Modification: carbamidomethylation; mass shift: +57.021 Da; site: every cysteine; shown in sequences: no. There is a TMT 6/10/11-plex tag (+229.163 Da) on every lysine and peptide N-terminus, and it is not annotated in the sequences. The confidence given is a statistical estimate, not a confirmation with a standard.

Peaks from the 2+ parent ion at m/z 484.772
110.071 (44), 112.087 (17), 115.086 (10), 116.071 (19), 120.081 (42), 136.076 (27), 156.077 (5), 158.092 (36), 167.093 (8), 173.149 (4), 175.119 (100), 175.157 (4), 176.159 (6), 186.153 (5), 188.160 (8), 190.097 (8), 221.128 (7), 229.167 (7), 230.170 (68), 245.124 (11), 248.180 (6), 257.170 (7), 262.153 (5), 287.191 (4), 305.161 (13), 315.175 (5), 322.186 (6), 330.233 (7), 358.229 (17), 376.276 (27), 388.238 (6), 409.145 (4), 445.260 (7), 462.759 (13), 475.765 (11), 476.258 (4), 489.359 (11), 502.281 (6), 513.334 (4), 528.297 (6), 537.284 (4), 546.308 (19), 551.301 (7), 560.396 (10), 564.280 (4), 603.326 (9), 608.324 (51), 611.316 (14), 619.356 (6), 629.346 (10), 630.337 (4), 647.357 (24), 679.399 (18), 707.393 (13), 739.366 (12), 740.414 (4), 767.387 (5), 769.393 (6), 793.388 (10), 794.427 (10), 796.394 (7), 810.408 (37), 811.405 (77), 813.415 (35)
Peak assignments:
y1	175.119
intact tag	230.170
b4	608.324
y1-NH3	158.092
Imm-Y	136.076
a5	679.399
Imm-R-NH3	112.087
b5	707.393
p-H2O++	475.765
y2-NH3	245.124
b6	794.427
b3	551.301
b2	388.238
y2	262.153
b1	287.191
p-NH3++	476.258
y5-NH3	564.280
Possible peptides:
1) GTYGVSR - 0.99
Modifications: only the fixed ones
Theoretical neutral mass: 967.5290 Da
Bonds covered: 6 of 6
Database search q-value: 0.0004
Organism: Homo sapiens
Measured neutral mass: 967.529 Da

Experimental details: The sample analysed here came from Homo sapiens. Conditions of this sample: strain: HEK293; material: cell lysate; treatment: anti-myc co-immunoprecipitation (PMP22 bait); extract: anti-myc immunoprecipitate; method: TMT 6-plex, MudPIT LC-MS/MS. Digestion enzyme: trypsin. Peptide fragmentation: HCD.